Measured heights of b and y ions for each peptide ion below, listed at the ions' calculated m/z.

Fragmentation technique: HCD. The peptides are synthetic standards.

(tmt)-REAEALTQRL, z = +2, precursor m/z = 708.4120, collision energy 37
[132.102,2.0] [y1]
[288.203,14.0] [y2]
[386.271,50.0] [b1]
[393.719,11.0] [b5^2]
[416.262,9.0] [y3]
[450.261,17.0] [b6^2]
[500.785,20.0] [b7^2]
[515.314,15.0] [b2]
[517.309,9.0] [y4]
[564.814,31.0] [b8^2]
[586.351,7.0] [b3]
[642.865,100.0] [b9^2]
[701.430,59.0] [y6]
[715.394,51.0] [b4]
[786.431,14.0] [b5]
[830.473,7.0] [y7]
[899.515,19.0] [b6]
[901.510,25.0] [y8]
[1000.562,11.0] [b7]
[1030.553,41.0] [y9]
[1128.621,16.0] [b8]

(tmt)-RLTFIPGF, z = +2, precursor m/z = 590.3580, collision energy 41
[166.086,11.0] [y1]
[223.108,16.0] [y2]
[320.160,58.0] [y3]
[374.239,39.0] [b4^2]
[386.271,16.0] [b1]
[430.781,15.0] [b5^2]
[433.245,2.0] [y4]
[479.308,7.0] [b6^2]
[499.355,3.0] [b2]
[507.819,3.0] [b7^2]
[600.403,20.0] [b3]
[747.471,100.0] [b4]
[860.556,25.0] [b5]
[1014.630,4.0] [b7]

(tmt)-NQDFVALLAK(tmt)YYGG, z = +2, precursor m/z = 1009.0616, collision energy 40
[344.213,32.0] [b1]
[472.272,15.0] [b2]
[587.299,100.0] [b3]
[734.367,42.0] [b4]
[779.971,11.0] [b10^2]
[816.445,14.0] [y5]
[833.435,40.0] [b5]
[887.482,16.0] [y6]
[904.473,52.0] [b6]
[1017.557,26.0] [b7]
[1113.651,4.0] [y8]
[1130.641,14.0] [b8]
[1184.688,7.0] [y9]
[1201.678,7.0] [b9]
[1283.756,2.0] [y10]